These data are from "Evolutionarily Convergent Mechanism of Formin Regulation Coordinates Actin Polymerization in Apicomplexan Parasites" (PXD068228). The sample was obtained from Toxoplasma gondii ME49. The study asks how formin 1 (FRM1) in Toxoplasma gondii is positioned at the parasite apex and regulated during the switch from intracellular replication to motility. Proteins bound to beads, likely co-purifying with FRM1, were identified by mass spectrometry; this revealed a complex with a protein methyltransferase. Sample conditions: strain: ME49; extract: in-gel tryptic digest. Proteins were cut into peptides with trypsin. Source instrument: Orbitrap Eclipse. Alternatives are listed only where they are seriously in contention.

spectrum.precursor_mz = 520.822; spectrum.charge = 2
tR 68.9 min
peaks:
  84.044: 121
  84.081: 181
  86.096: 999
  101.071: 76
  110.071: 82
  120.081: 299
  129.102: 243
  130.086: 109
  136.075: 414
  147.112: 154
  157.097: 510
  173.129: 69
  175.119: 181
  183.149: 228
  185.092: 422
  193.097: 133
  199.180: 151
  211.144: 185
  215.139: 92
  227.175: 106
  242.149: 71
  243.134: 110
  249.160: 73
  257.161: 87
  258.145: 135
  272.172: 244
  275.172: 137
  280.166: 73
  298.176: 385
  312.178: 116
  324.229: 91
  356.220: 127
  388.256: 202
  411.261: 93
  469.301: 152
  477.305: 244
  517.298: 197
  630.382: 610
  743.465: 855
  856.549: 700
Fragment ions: y1 (147.112); y2 (275.172); y3 (388.256); y4 (517.298); y5 (630.382); y6 (743.465); y7 (856.549); y8^2 (477.305); b2 (185.092); b3 (298.176); b4 (411.261); y1-H2O (129.102); y1-NH3 (130.086); y2-H2O (257.161); y2-NH3 (258.145); b3-H2O (280.166); a2 (157.097); internal PL-CO (183.149); internal LL-CO (199.180); internal PL (211.144); internal LE-CO (215.139); internal LL (227.175); internal LQ (242.149); internal LE (243.134); internal PLL (324.229); internal LLE (356.220); internal LLLE (469.301); imm. E-H2O (84.044); imm. K-NH3 (84.081); imm. L/I (86.096); imm. Q (101.071)
Best match: SPLLLELQK
Reliability: 99%
Mods: none; Chemical formula: C48H85N11O14; Monoisotopic mass: 1039.6277 Da; Precursor neutral mass: 1039.629 Da; Order not shown by the fragments: none